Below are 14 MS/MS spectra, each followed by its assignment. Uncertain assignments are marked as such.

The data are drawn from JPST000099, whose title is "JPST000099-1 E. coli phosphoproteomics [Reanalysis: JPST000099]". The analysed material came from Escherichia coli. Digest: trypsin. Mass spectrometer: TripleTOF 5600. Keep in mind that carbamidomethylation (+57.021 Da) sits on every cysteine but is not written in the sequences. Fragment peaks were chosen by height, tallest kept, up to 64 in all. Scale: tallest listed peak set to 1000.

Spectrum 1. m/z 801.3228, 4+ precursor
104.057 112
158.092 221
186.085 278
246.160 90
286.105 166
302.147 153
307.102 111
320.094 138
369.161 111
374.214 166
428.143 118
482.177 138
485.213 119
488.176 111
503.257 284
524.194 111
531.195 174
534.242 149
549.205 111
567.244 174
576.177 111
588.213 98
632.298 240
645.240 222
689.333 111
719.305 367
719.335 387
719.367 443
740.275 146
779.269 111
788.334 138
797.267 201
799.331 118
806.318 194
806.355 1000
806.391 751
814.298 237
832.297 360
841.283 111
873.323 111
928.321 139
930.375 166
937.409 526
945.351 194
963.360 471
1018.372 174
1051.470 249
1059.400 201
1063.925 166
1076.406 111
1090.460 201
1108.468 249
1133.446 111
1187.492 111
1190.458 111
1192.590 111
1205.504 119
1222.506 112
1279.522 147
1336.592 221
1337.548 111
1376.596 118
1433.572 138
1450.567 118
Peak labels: 246.160 y2; 374.214 y3; 503.257 y4; 632.298 y5; 719.335 y6; 806.355 y7; 937.409 y8; 1108.468 y10; 1222.506 y11; 1279.522 y12; 1063.925 y22++; 186.085 b2; 832.297 b9; 963.360 b10; 1133.446 b12; 1090.460 y10-H2O; 1205.504 y11-NH3; 1433.572 y14-NH3; 814.298 b9-H2O; 945.351 b10-H2O; 1059.400 b11-NH3; 158.092 a2
Sequence: NASNDGSEGMLGAGTGM(+15.99)DANGGNGNMSSEEQAR
Posterior probability: 90%
Not ruled out: none close
Matched intensity: 46%
Measured neutral mass: 3201.262 Da

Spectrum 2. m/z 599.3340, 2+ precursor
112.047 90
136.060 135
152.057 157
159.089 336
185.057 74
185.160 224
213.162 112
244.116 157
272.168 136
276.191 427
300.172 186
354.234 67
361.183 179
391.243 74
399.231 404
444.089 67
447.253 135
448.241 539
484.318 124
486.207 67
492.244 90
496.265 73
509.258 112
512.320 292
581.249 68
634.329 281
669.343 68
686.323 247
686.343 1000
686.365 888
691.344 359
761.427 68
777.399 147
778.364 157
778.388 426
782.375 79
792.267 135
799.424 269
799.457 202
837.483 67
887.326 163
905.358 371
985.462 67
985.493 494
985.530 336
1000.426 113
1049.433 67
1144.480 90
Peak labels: 361.183 y3; 686.343 y6; 799.424 y7; 985.493 y8; 213.162 b2; 399.231 b3; 512.320 b4; 837.483 b7; 185.160 a2; 159.089 imm. W
Sequence: VLWIPVEGER
Posterior probability: 90%
Not ruled out: none close
Matched intensity: 32%
Measured neutral mass: 1196.653 Da

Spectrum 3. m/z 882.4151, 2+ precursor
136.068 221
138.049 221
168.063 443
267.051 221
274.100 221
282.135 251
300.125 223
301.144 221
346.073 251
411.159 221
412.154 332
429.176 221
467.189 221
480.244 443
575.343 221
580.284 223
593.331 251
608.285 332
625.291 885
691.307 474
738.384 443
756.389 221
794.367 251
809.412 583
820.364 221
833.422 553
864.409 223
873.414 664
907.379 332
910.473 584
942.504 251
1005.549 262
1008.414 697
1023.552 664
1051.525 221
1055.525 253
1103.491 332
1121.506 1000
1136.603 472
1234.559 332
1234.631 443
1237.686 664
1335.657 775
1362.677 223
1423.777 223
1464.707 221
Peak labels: 691.307 y5; 820.364 y6; 907.379 y7; 1008.414 y8; 1121.506 y9; 1335.657 y11; 1464.707 y12; 300.125 b4; 429.176 b5; 756.389 b8; 480.244 y4-H3PO4; 593.331 y5-H3PO4; 809.412 y7-H3PO4; 1023.552 y9-H3PO4; 1103.491 y9-H2O; 1136.603 y10-H3PO4; 1237.686 y11-H3PO4; 411.159 b5-H2O; 412.154 b5-NH3; 625.291 b7-H2O; 738.384 b8-H2O; 833.422 parent-H3PO4++; 873.414 parent-H2O++
Sequence: AGNGETILTSELYTS(+79.97)K
Posterior probability: 70%
Not ruled out: AGNGETILTSELYT(+79.97)SK (30%)
Measured neutral mass: 1762.816 Da

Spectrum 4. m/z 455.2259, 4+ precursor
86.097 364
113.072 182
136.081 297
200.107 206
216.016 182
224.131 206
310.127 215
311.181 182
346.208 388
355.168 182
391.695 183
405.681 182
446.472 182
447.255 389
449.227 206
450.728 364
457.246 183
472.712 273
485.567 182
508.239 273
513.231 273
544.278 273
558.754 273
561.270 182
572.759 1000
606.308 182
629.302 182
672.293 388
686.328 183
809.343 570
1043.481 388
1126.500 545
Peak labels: 346.208 y3; 447.255 y4; 224.131 y4++; 672.293 b6; 809.343 b7; 572.759 b10++; 629.302 b11++; 686.328 b12++; 544.278 y5-NH3; 513.231 b9-H2O++; 1126.500 b10-H2O; 450.728 parent-H2O++++; 86.097 imm. L/I
Sequence: DLRDGDHYATLNTAQK
Posterior probability: 90%
Not ruled out: none close
Matched intensity: 55%
Measured neutral mass: 1816.874 Da

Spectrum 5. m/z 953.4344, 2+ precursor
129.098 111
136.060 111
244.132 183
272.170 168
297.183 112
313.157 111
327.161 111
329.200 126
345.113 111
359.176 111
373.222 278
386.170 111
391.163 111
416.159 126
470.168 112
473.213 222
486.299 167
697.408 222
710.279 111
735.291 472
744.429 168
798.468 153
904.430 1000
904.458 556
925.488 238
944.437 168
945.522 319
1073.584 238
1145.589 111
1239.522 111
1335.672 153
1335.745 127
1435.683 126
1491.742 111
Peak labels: 272.170 y2; 373.222 y3; 486.299 y4; 244.132 b2; 735.291 b7; 1239.522 b12; 945.522 y9-H3PO4; 1073.584 y10-H3PO4; 1335.672 y12-H3PO4; 904.430 parent-H3PO4++; 391.163 int FDQ
Sequence: KDGGDFDQFTGAT(+79.97)ITPR
Posterior probability: 90%
Not ruled out: KDGGDFDQFTGATIT(+79.97)PR (5%)
Matched intensity: 47%
Measured neutral mass: 1904.854 Da

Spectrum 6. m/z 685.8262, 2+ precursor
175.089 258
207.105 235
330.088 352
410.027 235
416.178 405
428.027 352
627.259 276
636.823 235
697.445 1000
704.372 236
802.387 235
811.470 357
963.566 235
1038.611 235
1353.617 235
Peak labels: 697.445 y6; 811.470 y7
Sequence: AYGS(+79.97)TNPINVVR
Posterior probability: 40%
Not ruled out: AY(+79.97)GSTNPINVVR (15%); AYGST(+79.97)NPINVVR (5%); something else (40%)
Measured neutral mass: 1369.638 Da

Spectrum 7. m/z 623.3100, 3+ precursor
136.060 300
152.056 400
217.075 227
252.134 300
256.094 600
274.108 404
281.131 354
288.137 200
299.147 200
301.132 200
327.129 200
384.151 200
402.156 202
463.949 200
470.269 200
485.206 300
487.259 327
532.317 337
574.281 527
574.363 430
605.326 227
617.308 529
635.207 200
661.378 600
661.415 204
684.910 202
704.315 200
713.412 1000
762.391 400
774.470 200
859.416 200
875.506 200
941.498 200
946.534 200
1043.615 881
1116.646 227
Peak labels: 574.363 y6; 661.378 y7; 774.470 y8; 875.506 y9; 1043.615 y11; 762.391 y16++; 274.108 b3; 402.156 b5; 713.412 y16-H3PO4++; 256.094 b3-H2O; 327.129 b4-H2O; 384.151 b5-H2O; 485.206 b6-H3PO4; 617.308 parent-H2O+++
Sequence: GDTAGT(+79.97)GGKPATLSTGAVVK
Posterior probability: 85%
Not ruled out: something else (15%)
Matched intensity: 52%
Measured neutral mass: 1866.908 Da

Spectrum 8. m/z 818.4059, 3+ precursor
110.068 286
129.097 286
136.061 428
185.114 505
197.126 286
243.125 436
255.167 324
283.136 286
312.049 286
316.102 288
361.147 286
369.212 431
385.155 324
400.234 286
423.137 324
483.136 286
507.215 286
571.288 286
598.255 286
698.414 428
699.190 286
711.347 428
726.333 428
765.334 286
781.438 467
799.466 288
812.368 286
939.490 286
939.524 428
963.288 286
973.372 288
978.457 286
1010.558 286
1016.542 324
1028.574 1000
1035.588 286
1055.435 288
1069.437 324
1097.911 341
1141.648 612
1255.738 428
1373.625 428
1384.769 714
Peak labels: 698.414 b6; 799.466 b7; 400.234 b7++; 1028.574 b10; 1141.648 b11; 1384.769 b13; 939.524 b9-H2O; 1010.558 b10-H2O
Sequence: RIVDTLTASALNEPS(+79.97)AM(+15.99)AAALEL
Posterior probability: 60%
Not ruled out: something else (40%)
Measured neutral mass: 2452.196 Da

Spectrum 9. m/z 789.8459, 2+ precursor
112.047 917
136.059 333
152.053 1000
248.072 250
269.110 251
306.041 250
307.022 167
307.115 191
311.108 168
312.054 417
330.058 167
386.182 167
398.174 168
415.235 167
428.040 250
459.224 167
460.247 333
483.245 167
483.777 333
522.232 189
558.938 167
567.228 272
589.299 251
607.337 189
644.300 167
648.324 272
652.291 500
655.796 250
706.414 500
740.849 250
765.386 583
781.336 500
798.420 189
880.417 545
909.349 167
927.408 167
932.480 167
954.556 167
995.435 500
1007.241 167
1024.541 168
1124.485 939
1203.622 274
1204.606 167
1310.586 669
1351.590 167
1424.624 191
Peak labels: 652.291 y6; 765.386 y7; 880.417 y8; 995.435 y9; 1124.485 y10; 1310.586 y11; 655.796 y11++; 1424.624 y12; 927.408 b8; 567.228 b5-NH3; 781.336 parent-NH3++
Sequence: GPNWEDDLGGEFDK
Posterior probability: 90%
Not ruled out: none close
Matched intensity: 35%
Measured neutral mass: 1577.677 Da

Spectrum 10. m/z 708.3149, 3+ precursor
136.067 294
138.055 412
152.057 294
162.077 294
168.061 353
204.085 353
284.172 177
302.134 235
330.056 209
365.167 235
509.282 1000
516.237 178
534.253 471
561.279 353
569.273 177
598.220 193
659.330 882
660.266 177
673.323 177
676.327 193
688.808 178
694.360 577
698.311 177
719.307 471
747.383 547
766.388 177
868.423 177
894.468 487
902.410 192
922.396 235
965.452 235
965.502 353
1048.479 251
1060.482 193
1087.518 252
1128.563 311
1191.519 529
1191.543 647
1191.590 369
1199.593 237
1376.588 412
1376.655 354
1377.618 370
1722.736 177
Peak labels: 284.172 y2; 509.282 y4; 694.360 y6; 1128.563 y10; 1199.593 y11; 1722.736 y15; 569.273 b6-H3PO4; 698.311 b7-H3PO4; 1060.482 b10-H3PO4
Sequence: GSQQS(+79.97)VEQAYAEAGQPQHK
Posterior probability: 70%
Not ruled out: GS(+79.97)QQSVEQAYAEAGQPQHK (20%); GSQQSVEQAY(+79.97)AEAGQPQHK (10%)
Measured neutral mass: 2121.923 Da

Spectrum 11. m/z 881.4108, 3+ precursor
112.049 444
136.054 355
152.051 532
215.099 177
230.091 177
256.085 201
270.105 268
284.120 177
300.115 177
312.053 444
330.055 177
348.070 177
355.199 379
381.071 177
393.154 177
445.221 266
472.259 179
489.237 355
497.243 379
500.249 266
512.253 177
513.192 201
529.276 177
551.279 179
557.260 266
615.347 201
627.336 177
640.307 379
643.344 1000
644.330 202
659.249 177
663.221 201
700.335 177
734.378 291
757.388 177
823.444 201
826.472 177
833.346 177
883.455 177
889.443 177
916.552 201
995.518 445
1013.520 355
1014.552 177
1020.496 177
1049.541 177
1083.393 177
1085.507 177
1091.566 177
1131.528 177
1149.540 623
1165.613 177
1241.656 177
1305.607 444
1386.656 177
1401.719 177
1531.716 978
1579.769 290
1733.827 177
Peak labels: 643.344 y6; 889.443 y8; 445.221 y8++; 1020.496 y9; 1149.540 y10; 1305.607 y12; 1531.716 y14; 1131.528 y10-H2O; 300.115 b3-H3PO4; 557.260 b6-H3PO4; 1013.520 b10-H3PO4
Sequence: TT(+79.97)DVTGTIELPEGVEMVM(+15.99)PGDNIK
Posterior probability: 35%
Not ruled out: T(+79.97)TDVTGTIELPEGVEMVM(+15.99)PGDNIK (25%); TTDVT(+79.97)GTIELPEGVEMVM(+15.99)PGDNIK (20%); TTDVTGT(+79.97)IELPEGVEMVM(+15.99)PGDNIK (5%)
Measured neutral mass: 2641.211 Da

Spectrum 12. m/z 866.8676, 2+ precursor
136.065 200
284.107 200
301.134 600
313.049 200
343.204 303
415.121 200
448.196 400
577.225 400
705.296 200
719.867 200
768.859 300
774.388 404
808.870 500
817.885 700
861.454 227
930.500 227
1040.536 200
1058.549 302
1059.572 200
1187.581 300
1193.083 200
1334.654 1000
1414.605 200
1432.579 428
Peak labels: 343.204 y3; 861.454 y8; 301.134 b2; 448.196 b3; 705.296 b5; 1187.581 y11-H3PO4; 1334.654 y12-H3PO4; 1414.605 y12-H2O; 817.885 parent-H3PO4++
Sequence: YHFEQS(+79.97)STTTQPAR
Posterior probability: 70%
Not ruled out: YHFEQSS(+79.97)TTTQPAR (10%); something else (20%)
Measured neutral mass: 1731.721 Da

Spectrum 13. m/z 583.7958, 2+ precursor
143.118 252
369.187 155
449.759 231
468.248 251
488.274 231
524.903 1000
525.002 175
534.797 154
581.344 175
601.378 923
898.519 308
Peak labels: 488.274 y4; 601.378 y5; 449.759 y8-H3PO4++; 468.248 b5-H3PO4; 143.118 a2; 534.797 parent-H3PO4++
Sequence: GIDT(+79.97)VLAELR
Posterior probability: 90%
Not ruled out: none close
Matched intensity: 53%
Measured neutral mass: 1165.577 Da

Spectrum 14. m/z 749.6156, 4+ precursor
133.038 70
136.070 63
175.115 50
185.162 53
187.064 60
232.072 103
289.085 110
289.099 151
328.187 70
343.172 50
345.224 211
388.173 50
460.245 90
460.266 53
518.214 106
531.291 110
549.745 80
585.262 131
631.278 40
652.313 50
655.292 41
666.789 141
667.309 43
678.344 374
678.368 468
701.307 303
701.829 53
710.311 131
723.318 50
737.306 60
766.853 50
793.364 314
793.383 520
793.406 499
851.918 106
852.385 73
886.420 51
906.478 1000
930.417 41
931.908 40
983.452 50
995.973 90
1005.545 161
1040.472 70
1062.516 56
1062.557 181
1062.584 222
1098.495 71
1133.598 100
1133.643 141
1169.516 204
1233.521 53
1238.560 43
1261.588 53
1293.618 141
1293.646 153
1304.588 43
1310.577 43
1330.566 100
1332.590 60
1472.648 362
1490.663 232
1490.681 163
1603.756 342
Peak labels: 345.224 y3; 460.245 y4; 531.291 y5; 678.368 y6; 793.383 y7; 906.478 y8; 1005.545 y9; 1062.557 y10; 1133.598 y11; 1293.618 y12; 518.214 b5; 983.452 b10; 1040.472 b11; 1169.516 b12; 585.262 b12++; 1332.590 b13; 666.789 b13++; 710.311 b14++; 1490.663 b15; 1603.756 b16; 851.918 b17++; 931.908 b18++; 1304.588 y25-NH3++; 701.307 b14-H2O++; 1472.648 b15-H2O; 793.364 b16-H2O++; 289.099 int CAG; 328.187 int VID
Sequence: APAMM(+15.99)AGHSLGEYSALVCAGVIDFADAVR
Posterior probability: 55%
Not ruled out: APAM(+15.99)MAGHSLGEYSALVCAGVIDFADAVR (45%)
Measured neutral mass: 2994.433 Da